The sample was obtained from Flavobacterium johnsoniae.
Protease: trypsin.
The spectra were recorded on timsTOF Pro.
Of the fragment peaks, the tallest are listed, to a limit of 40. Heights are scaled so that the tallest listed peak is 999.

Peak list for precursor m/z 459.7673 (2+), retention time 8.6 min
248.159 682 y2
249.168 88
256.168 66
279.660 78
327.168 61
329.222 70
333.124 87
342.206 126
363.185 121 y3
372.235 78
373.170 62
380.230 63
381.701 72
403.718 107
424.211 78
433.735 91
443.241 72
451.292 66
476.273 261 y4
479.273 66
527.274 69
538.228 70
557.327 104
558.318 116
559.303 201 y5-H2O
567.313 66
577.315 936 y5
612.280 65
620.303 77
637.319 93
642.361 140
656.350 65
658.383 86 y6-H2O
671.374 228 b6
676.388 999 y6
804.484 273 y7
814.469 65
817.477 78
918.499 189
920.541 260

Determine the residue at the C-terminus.
K, that is, lysine.

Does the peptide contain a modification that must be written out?
The answer is no.

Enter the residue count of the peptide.
Number of residues: 8.

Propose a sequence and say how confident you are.
NKVTLDTK (confidence 99%)